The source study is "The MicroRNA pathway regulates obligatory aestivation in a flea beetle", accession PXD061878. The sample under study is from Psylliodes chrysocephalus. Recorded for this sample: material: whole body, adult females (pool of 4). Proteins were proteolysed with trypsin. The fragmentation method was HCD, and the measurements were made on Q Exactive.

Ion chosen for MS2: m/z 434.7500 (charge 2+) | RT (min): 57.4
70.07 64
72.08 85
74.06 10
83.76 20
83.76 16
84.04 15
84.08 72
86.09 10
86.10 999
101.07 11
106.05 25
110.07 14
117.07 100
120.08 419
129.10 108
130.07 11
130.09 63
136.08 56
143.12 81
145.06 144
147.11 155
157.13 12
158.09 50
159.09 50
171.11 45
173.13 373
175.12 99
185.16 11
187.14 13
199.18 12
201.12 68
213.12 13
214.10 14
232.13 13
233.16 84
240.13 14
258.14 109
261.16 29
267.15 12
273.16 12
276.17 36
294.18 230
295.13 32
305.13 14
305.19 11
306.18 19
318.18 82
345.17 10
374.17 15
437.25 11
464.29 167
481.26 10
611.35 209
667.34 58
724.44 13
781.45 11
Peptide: SGLFGIFK (50%) or SGIFGIFK (50%)
The sequence fits with Ile and with Leu.
Ion assignments (best match): {"K-NH3 immonium": 84.08, "L/I immonium": 86.10, "a2": 117.07, "F immonium": 120.08, "y1-H2O": 129.10, "y1-NH3": 130.09, "internal GL-CO": 143.12, "b2": 145.06, "y1": 147.11, "internal GL": 171.11, "internal LF-CO": 233.16, "b3-H2O": 240.13, "b3": 258.14, "internal LF": 261.16, "y2-H2O": 276.17, "y2": 294.18, "y5++": 306.18, "internal GLF": 318.18, "y4": 464.29, "y5": 611.35, "y6": 724.44, "y7": 781.45}